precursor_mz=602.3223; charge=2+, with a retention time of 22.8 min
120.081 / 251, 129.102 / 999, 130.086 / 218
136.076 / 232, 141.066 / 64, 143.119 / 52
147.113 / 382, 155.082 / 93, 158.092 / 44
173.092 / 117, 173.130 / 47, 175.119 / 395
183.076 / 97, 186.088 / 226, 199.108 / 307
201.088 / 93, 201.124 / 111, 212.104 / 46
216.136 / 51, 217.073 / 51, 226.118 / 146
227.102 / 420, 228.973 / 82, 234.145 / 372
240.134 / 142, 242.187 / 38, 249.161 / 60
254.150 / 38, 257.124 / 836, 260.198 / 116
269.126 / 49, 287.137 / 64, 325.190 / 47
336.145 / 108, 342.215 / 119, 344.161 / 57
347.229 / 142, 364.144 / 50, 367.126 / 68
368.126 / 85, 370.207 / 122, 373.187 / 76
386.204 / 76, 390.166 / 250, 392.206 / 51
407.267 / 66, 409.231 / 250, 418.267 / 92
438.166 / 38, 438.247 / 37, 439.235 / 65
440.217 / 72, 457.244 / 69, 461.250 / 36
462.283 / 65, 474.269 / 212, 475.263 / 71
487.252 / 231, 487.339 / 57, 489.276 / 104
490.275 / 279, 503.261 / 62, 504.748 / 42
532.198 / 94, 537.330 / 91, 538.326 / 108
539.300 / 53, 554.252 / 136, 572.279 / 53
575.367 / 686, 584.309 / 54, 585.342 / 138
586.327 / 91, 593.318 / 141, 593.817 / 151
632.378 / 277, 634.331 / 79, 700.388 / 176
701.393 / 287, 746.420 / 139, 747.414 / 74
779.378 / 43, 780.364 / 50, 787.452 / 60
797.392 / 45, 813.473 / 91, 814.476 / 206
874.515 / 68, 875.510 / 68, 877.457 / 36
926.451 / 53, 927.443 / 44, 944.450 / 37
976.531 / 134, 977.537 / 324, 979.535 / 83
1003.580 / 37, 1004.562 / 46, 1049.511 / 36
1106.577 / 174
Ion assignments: 147.113 y1 +K, 260.198 y2 +I, 407.267 y3 +F, 632.378 y5 +PQ, 746.420 y6 +N, 874.515 y7 +K, 201.088 b2 +EA, 944.450 b8, 129.102 y1-H2O, 130.086 y1-NH3, 242.187 y2-H2O, 183.076 b2-H2O, 440.217 b4-H2O, 554.252 b5-H2O, 779.378 b7-H2O, 173.092 a2, 593.318 precursor-H2O²⁺, 593.817 precursor-NH3²⁺, 120.081 imm F
Ranking: {"EAEKNPQFIK": "50%", "EAEKNPQFLK": "50%"}

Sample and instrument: Experimental condition: organism: Metallosphaera javensis; material: whole cells; treatment: none (host monoculture). The enzyme used for digestion was trypsin. Fragment spectra were generated by HCD and measured on Orbitrap Exploris 480.